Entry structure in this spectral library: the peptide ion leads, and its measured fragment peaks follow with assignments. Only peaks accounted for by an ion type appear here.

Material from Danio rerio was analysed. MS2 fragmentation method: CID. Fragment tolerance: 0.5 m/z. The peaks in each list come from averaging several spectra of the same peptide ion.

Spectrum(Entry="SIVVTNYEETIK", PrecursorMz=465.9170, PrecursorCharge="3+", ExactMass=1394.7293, ms2={201.00: (22.30, "b2"), 300.00: (13.44, "b3"), 389.20: (21.58, "b7 2+"), 391.60: (44.31, "y6 2+"), 399.20: (38.11, "b4"), 400.20: (12.55, "b4 13C"), 449.20: (11.12, "y7 2+"), 460.20: (75.54, "parent-H2O 3+"), 490.20: (47.29, "y4"), 499.20: (17.63, "y8 2+"), 500.40: (18.40, "b5"), 548.80: (24.80, "y9 2+"), 598.20: (100.00, "y10 2+"), 614.40: (26.17, "b6"), 619.20: (71.97, "y5"), 620.20: (33.18, "y5 13C"), 782.40: (22.17, "y6"), 783.40: (8.84, "y6 13C"), 997.40: (7.18, "y8")})
Confidence: 99%

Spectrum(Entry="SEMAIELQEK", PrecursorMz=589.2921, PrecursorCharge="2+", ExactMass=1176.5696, ms2={276.00: (7.55, "y2"), 330.20: (7.08, "b3-H2O"), 348.20: (19.25, "b3"), 387.20: (11.34, "y3-NH3"), 401.20: (19.41, "b4-H2O"), 404.20: (22.27, "y3"), 419.20: (16.97, "b4"), 481.40: (18.84, "y8 2+"), 499.20: (6.92, "y4-H2O"), 514.20: (11.97, "b5-H2O"), 517.40: (41.75, "y4"), 518.40: (15.94, "y4 13C"), 532.40: (28.32, "b5"), 533.40: (9.16, "b5 13C"), 580.40: (16.46, "parent-H2O 2+"), 628.40: (10.07, "y5-H2O"), 643.40: (15.49, "b6-H2O"), 644.40: (8.55, "b6-H2O 13C"), 646.40: (100.00, "y5"), 647.40: (37.84, "y5 13C"), 661.40: (13.24, "b6"), 756.40: (15.95, "b7-H2O"), 757.40: (7.14, "b7-H2O 13C"), 759.40: (59.18, "y6"), 760.60: (24.98, "y6 13C"), 774.40: (16.00, "b7"), 775.40: (9.03, "b7 13C"), 830.60: (39.89, "y7"), 831.60: (17.03, "y7 13C"), 902.60: (7.69, "b8"), 961.60: (42.21, "y8"), 962.60: (17.31, "y8 13C"), 1031.60: (9.32, "b9")})
Confidence: 99%